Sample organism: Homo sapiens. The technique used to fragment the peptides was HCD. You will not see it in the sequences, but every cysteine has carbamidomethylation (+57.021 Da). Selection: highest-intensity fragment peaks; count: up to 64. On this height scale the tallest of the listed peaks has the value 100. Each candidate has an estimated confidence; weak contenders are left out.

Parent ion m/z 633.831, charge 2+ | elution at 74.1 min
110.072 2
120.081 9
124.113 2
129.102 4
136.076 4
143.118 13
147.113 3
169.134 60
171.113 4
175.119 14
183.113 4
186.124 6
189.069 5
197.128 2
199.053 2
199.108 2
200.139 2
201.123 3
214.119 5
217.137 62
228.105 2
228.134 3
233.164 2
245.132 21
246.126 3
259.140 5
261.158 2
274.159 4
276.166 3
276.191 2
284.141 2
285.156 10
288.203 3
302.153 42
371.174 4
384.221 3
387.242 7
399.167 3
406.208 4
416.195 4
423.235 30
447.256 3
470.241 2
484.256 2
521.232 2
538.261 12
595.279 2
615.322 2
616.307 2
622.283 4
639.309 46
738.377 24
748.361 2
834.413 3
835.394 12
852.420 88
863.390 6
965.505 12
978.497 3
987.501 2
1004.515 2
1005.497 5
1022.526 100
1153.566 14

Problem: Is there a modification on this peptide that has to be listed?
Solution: No, nothing to report.

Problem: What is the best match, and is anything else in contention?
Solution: LMGINVTDFTR
Confidence: 99%
Other contenders: none

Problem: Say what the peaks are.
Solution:
| m/z | ion |
|---|---|
| 120.08 | F immonium |
| 143.12 | internal GI-28 |
| 171.11 | internal GI |
| 175.12 | y1 |
| 183.11 | internal VT-18 |
| 186.12 | internal NV-28 |
| 189.07 | internal MG |
| 200.14 | internal IN-28 |
| 201.12 | internal VT |
| 214.12 | internal NV |
| 217.14 | a2 |
| 228.13 | internal IN |
| 245.13 | b2 |
| 259.14 | y2-17 |
| 274.16 | a3 |
| 276.17 | y2 |
| 284.14 | b3-18 |
| 285.16 | internal GIN |
| 302.15 | b3 |
| 384.22 | internal GINV |
| 406.21 | y3-17 |
| 416.20 | internal MGIN |
| 423.24 | y3 |
| 521.23 | y4-17 |
| 538.26 | y4 |
| 622.28 | y5-17 |
| 639.31 | y5 |
| 738.38 | y6 |
| 834.41 | y7-18 |
| 835.39 | y7-17 |
| 852.42 | y7 |
| 965.51 | y8 |
| 1004.52 | y9-18 |
| 1005.50 | y9-17 |
| 1022.53 | y9 |
| 1153.57 | y10 |

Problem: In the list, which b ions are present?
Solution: b2 and b3.

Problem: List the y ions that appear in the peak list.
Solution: y1, y2, y3, y4, y5, y6, y7, y8, y9 and y10.

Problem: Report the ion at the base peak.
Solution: m/z 1022.526 is assigned as y9, that is, the last 9 residues (GINVTDFTR), charge 1+.

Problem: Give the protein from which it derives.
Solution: Myosin-11 (MYH11, P35749), residues 384 to 394.